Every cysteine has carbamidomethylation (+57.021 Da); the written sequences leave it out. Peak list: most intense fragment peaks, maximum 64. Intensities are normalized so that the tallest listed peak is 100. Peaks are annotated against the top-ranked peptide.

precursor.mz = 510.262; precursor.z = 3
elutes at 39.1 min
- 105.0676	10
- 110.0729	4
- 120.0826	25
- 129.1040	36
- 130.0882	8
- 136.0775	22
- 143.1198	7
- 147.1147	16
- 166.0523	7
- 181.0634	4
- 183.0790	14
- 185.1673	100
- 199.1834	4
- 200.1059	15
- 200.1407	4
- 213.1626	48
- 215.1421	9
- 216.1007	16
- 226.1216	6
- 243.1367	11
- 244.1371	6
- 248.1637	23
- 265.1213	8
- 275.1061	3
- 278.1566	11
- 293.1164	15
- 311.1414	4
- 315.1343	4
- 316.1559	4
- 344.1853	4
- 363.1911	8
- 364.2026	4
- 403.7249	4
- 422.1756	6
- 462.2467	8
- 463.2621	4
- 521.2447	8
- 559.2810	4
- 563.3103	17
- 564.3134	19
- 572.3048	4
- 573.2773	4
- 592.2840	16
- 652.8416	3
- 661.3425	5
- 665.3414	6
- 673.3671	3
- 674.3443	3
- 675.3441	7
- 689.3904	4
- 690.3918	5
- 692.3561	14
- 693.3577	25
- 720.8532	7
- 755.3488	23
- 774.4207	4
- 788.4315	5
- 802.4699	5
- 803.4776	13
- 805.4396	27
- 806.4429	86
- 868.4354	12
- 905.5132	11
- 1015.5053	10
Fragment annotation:
147.1147: y1
278.1566: y2
521.2447: y4
592.2840: y5
755.3488: y6
868.4354: y7
1015.5053: y8
572.3048: y9++
665.3414: y11++
200.1059: b2
661.3425: b6
774.4207: b7
129.1040: y1-H2O
130.0882: y1-NH3
720.8532: y12-NH3++
183.0790: b2-NH3
315.1343: internal QAD
120.0826: F immonium
136.0775: Y immonium
Candidate: AQADKFLYANEMK
Assignment confidence: confident
Runners-up: none
Modified residues: none; Formula: C68H105N17O21S; Bonds covered: 9 of 12; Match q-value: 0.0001; Observed mass: 1527.764 Da

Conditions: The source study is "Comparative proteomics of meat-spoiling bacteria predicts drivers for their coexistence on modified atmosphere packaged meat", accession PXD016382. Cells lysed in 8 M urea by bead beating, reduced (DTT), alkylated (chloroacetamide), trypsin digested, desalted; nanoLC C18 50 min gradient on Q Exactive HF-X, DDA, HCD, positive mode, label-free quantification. The proteins were cleaved with trypsin. Setup: Q Exactive HF-X, HCD.